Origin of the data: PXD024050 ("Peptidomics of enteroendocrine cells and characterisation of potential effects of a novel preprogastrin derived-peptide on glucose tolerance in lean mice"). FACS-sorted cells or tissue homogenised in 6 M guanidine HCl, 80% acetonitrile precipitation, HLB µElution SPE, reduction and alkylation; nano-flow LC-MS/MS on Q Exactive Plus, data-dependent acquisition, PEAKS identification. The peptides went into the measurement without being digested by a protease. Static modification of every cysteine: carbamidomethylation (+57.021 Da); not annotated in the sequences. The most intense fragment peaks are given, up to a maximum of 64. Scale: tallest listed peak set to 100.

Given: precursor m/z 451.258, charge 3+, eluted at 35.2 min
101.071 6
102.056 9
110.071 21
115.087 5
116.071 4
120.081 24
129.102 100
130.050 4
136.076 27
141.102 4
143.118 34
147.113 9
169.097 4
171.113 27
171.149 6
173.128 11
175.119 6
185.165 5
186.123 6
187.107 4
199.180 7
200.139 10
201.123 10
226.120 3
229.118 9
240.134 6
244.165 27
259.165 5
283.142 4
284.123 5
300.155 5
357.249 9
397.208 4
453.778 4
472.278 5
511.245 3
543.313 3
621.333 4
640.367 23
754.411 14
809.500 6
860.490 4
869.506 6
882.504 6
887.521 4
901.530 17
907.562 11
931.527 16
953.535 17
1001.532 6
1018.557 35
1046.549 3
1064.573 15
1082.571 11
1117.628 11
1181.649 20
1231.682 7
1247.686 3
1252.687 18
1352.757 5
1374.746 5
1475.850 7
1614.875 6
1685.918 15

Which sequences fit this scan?
VAVEAKNPADLPK (99%)

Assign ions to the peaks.
y1-H2O = 129.102; a2 = 143.118; b2 = 171.113; y2 = 244.165; y6 = 640.367; y11 = 1181.649; y12 = 1252.687; y9 = 953.535; y10-H2O = 1064.573; y7 = 754.411; y3 = 357.249; y1 = 147.113; imm. E = 102.056; y8 = 882.504; internal AVE = 300.155; y4 = 472.278; internal PAD = 284.123; internal PADL = 397.208; y5 = 543.313

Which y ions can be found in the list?
y1, y2, y3, y4, y5, y6, y7, y8, y9, y11 and y12.

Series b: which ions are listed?
b2.

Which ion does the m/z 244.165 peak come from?
The peak at m/z 244.165 is y2: the last 2 residues (PK), charge 1+.